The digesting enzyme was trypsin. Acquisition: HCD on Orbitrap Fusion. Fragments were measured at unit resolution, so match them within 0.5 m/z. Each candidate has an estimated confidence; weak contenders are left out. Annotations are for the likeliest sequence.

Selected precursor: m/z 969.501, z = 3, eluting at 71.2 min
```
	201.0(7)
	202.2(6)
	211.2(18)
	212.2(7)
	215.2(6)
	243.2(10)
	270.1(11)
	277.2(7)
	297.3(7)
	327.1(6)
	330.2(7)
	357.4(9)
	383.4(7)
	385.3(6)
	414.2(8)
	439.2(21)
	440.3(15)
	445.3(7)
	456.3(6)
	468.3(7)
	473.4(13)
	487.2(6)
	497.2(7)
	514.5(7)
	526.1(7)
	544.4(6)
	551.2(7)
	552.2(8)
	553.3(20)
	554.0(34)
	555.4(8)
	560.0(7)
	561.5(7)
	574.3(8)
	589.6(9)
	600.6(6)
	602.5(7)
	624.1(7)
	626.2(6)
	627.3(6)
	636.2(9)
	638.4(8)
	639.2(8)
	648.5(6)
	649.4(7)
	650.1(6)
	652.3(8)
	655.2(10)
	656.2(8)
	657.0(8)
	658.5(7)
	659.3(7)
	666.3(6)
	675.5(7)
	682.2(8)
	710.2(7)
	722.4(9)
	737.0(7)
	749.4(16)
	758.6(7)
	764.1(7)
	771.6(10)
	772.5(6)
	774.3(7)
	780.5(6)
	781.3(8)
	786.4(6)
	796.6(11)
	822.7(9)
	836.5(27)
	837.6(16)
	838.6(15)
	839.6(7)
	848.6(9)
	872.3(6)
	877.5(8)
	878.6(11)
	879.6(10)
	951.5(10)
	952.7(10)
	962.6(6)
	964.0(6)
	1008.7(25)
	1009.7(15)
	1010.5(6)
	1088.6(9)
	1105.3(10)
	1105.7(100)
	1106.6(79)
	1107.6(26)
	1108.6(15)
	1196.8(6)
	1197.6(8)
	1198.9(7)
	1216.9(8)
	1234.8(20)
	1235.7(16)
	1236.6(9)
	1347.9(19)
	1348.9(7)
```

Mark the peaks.
473.4	y4
602.5	y5
749.4	y6
836.5	y7
951.5	y8
1008.7	y9
1105.7	y10
1234.8	y11
1347.9	y12
297.3	b3
638.4	b6
848.6	b8
1196.8	b11
1088.6	y10-NH3
771.6	b14-H2O 2+
837.6	y7 isotope
1009.7	y9 isotope
1106.6	y10 isotope
1235.7	y11 isotope
1348.9	y12 isotope

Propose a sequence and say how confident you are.
AKPLLDPLFSNVTYLEPGDSFELNAR
Chance of being right: 99%

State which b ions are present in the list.
b3, b6, b8 and b11.